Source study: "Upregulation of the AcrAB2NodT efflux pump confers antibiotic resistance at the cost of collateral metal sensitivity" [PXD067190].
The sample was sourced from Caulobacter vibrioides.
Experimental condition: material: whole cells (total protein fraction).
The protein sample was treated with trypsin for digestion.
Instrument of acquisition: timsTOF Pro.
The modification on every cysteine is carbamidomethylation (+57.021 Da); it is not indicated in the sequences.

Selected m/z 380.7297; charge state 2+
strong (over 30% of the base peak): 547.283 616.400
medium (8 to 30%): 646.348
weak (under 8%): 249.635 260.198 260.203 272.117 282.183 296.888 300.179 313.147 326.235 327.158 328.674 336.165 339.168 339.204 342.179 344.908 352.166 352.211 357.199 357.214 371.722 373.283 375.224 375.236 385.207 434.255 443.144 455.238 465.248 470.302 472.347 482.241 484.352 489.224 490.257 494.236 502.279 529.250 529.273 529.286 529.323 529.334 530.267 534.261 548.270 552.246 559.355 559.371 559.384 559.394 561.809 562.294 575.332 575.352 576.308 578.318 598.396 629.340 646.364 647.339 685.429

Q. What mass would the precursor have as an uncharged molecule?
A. Subtract 1.00728 from the m/z and multiply the result by 2: 759.445 Da.

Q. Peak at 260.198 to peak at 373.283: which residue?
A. Difference 113.085, in line with leucine or isoleucine (L/I) (residue mass 113.084).

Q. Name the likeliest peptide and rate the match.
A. GSGSVILK
Reliability: 98%
Runners-up: -

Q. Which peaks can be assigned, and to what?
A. 260.198 -> y2, 373.283 -> y3, 472.347 -> y4, 559.384 -> y5, 616.400 -> y6, 598.396 -> y6-H2O, 685.429 -> y7-H2O, 357.214 -> internal-GSVI

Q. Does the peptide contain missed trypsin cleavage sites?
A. No missed sites.